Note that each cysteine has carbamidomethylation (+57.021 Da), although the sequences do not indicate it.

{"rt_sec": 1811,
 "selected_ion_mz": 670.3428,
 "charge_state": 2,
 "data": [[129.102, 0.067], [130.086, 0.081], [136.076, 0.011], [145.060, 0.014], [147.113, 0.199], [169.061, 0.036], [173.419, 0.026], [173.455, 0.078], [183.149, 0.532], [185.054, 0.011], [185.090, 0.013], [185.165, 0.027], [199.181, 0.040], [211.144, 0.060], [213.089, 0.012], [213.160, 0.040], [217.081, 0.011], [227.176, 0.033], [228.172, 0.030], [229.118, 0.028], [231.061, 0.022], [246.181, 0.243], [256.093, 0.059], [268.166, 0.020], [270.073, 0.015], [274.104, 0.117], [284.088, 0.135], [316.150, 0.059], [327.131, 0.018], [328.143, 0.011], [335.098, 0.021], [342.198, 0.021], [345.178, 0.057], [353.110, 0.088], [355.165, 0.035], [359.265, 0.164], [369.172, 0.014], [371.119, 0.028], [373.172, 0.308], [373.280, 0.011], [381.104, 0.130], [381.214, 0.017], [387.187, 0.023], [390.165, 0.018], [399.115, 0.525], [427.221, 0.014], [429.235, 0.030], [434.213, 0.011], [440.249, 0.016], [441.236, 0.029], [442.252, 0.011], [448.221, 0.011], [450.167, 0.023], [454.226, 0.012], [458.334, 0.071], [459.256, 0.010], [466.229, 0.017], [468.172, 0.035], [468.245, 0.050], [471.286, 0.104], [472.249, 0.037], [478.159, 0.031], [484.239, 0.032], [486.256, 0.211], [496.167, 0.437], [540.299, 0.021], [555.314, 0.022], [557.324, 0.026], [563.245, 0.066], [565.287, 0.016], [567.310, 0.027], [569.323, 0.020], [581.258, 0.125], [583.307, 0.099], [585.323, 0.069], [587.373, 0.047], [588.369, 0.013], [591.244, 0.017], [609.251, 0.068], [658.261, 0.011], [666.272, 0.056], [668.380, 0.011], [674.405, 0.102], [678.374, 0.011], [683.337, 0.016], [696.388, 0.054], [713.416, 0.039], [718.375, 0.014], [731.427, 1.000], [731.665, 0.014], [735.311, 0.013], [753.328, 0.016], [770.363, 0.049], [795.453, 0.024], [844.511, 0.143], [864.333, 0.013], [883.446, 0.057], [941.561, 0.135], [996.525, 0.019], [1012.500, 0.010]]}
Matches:
1) (-17.03)-QGDDPIGSEVIVK (0.99)
Modified residues: cyclisation to pyroglutamate on the N-terminus
Elemental formula: C58H94N14O22
Mass error: +3.2 ppm
Explained intensity: 78%
Cleavages seen: 11 of 12
Source protein: Protein RecA (recA, Q8RFY0)
Residues: 247-259
Protein's organism: Fusobacterium nucleatum
Observed mass: 1338.671 Da
Residues the ladder does not order: Q1-G2
Ion assignments: y1-H2O at 129.10 | y1-NH3 at 130.09 | internal GS at 145.06 | y1 at 147.11 | b2 at 169.06 | internal PI-CO at 183.15 | internal VI-CO at 185.17 | internal PI at 211.14 | internal VI at 213.16 | internal SE at 217.08 | y2-H2O at 228.17 | internal EV at 229.12 | internal DD at 231.06 | y2 at 246.18 | a3 at 256.09 | internal PIG at 268.17 | internal GSE at 274.10 | b3 at 284.09 | internal SEV at 316.15 | y3 at 359.27 | a4 at 371.12 | internal GSEV at 373.17 | b4-H2O at 381.10 | internal IGSE at 387.19 | b4 at 399.12 | internal SEVI at 429.24 | y4 at 458.33 | a5 at 468.17 | y9^2 at 471.29 | b5-H2O at 478.16 | internal PIGSE at 484.24 | b5 at 496.17 | a6 at 581.26 | internal PIGSEV at 583.31 | y5 at 587.37 | b6-H2O at 591.24 | b6 at 609.25 | b7 at 666.27 | y6 at 674.41 | y7-H2O at 713.42 | y7 at 731.43 | y8 at 844.51 | b9-H2O at 864.33 | y9 at 941.56

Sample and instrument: Species sampled: Fusobacterium nucleatum subsp. nucleatum ATCC 23726. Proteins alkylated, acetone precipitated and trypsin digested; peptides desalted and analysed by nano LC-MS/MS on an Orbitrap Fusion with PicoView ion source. Conditions of this sample: strain: ATCC 23726. Proteolytic enzyme: trypsin. Note that the data were acquired on Orbitrap Fusion with HCD fragmentation.